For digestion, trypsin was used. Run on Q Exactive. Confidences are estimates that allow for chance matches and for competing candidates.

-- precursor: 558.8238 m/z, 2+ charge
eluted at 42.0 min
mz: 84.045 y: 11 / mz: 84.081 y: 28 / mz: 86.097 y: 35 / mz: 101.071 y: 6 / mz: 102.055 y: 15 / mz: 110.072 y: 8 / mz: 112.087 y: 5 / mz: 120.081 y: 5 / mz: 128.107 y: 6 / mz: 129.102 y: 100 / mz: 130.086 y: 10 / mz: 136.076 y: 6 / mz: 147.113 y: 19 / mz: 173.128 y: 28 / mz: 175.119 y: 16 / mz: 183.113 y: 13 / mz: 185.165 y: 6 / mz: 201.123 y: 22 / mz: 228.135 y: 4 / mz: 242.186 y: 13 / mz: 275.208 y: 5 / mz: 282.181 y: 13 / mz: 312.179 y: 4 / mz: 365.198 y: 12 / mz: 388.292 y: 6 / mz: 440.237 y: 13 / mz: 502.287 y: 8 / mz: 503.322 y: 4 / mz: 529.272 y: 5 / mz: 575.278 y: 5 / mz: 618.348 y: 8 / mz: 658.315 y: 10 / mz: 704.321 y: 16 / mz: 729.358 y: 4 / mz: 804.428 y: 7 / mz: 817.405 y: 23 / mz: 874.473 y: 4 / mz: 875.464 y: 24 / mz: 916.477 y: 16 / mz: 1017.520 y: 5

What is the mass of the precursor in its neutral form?
1115.633 Da, found by subtracting 1.00728 from the m/z and multiplying the difference by 2.

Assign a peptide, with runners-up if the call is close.
KIADADLSRK
Reliability: 0.99

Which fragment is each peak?
84.081 immonium K-NH3, 86.097 immonium L/I, 112.087 immonium R-NH3, 129.102 y1-H2O, 130.086 y1-NH3, 147.113 y1, 242.186 b2, 503.322 y4, 618.348 y5, 804.428 y7, 875.464 y8

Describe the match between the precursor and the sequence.
The computed m/z is 558.8222; the error is therefore +2.8 ppm.

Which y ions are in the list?
y1, y4, y5, y7 and y8.

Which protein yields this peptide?
Isoform 3 of Aspartyl/asparaginyl beta-hydroxylase (ASPH, Q12797-3, Homo sapiens), residues 147 to 156.

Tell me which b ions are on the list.
b2.